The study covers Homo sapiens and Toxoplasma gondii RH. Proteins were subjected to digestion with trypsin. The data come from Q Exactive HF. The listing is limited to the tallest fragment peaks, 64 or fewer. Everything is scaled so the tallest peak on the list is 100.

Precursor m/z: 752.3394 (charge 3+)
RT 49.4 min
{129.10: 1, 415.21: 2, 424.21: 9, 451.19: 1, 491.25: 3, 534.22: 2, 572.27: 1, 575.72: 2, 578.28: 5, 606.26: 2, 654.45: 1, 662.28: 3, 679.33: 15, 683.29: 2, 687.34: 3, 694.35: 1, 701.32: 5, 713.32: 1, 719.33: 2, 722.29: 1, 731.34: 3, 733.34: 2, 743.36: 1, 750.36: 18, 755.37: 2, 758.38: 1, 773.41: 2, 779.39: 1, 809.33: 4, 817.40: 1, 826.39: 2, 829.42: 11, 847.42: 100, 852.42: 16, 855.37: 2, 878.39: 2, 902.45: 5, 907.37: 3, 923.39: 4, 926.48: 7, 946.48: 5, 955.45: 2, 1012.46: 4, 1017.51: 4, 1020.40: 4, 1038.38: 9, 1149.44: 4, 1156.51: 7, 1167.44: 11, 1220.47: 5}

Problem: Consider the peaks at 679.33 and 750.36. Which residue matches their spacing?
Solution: The match is alanine (A): gap 71.03, residue mass 71.04.

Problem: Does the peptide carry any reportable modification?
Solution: No, nothing to report.

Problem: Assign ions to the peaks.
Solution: y4 491.25, y5 578.28, y6 679.33, y7 750.36, y8 847.42, y8^2 424.21, y9 946.48, y10 1017.51, b4 451.19, b7 809.33, b8 923.39, b9 1038.38, b10 1167.44, y1-18 129.10, y7-17 733.34, y8-18 829.42, y8-18^2 415.21, b5-18 534.22, b6-18 662.28, b9-18 1020.40, b10-18 1149.44, b11-18 1220.47

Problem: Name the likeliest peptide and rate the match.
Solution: FSSETQENDEAAVPATSSQEK
P(correct): 99%
Also possible: none